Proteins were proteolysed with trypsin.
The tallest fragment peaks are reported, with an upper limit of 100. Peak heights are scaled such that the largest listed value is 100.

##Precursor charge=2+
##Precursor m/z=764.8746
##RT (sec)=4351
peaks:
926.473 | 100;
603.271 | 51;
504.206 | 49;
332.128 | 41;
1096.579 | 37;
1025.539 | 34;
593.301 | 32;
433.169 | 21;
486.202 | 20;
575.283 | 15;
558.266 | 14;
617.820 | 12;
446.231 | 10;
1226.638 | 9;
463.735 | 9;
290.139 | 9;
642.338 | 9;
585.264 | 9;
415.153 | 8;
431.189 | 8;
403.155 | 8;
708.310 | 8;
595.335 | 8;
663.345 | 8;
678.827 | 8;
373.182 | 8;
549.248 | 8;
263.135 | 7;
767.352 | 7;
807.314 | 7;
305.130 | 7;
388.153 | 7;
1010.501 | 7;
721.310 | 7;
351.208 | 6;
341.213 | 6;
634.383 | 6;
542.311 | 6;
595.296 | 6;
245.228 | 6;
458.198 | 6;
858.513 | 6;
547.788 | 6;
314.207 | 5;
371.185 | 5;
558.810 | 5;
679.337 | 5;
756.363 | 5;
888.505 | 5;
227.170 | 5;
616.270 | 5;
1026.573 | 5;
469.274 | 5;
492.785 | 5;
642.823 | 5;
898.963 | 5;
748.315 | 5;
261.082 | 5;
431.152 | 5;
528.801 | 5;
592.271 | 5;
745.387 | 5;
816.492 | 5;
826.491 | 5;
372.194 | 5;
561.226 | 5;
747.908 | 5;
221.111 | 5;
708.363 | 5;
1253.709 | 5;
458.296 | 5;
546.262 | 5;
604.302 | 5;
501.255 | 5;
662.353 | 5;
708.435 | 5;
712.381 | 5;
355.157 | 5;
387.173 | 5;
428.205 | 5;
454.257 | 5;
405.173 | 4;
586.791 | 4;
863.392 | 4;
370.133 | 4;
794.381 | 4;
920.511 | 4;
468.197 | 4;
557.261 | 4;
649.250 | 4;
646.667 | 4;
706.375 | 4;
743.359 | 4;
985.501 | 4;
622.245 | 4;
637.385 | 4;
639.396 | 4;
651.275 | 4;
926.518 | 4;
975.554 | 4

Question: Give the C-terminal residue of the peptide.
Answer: Arginine, R.

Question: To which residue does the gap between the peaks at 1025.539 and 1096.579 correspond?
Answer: The match is alanine (A): gap 71.040, residue mass 71.037.

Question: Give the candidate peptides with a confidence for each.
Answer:
- TAMEAVYGLFGVDR (0.99)

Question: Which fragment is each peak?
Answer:
926.473 y8
603.271 b6
504.206 b5
1096.579 y10
1025.539 y9
593.301 y5
433.169 b4
486.202 b5-18
575.283 y5-18
446.231 y4
463.735 y8^2
290.139 y2
585.264 b6-18
415.153 b4-18
431.189 int(MEAV)
678.827 y12^2
263.135 int(VY)
756.363 parent-17^2
748.315 b7-18
745.387 y7-18
372.194 y3-17
604.302 y11-18^2
405.173 a4
706.375 y6

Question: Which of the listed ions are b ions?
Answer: b4, b5 and b6.

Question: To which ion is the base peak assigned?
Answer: m/z: 926.473 | Ion: y8 | Description: the last 8 residues (YGLFGVDR), charge 1+

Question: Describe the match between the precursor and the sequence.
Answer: Referenced to the computed m/z of 764.8769, the error is -3.0 ppm.

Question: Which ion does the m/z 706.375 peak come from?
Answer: The signal at m/z 706.375 is annotated y6: the last 6 residues (LFGVDR), charge 1+.